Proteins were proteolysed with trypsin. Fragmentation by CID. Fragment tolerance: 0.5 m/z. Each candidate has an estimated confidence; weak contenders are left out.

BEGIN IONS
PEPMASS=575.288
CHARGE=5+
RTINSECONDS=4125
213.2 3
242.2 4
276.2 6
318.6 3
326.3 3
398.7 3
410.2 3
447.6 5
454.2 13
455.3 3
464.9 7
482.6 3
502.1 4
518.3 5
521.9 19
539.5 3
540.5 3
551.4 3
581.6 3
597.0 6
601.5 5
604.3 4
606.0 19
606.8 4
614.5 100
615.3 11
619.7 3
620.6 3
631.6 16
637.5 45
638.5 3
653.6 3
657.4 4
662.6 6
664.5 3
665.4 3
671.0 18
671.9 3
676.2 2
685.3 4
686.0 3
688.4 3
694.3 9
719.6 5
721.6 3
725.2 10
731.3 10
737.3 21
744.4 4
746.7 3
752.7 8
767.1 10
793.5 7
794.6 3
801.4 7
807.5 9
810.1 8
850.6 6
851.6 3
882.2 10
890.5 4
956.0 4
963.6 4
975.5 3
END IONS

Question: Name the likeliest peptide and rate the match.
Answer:
1) VILQPLEGIM[Oxidation]GSDYINANYVDGYRR, probability 99%

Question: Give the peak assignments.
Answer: y8++ = 521.9; y10++ +NA = 614.5; y11++ +I = 671.0; y12++ +Y = 752.7; y13++ +D = 810.1; y15++ +GS = 882.2; y16+++ +M[Oxidation] = 637.5; y18+++ +GI = 694.3; y19+++ +E = 737.3; y21+++ +PL = 807.5; b2 +VI = 213.2; b3 +L = 326.3; b4 +Q = 454.2; b6 +PL = 664.5; b7 +E = 793.5; b8 +G = 850.6; b9 +I = 963.6; b14++ = 767.1; b4 13C = 455.3; b7 13C = 794.6; b8 13C = 851.6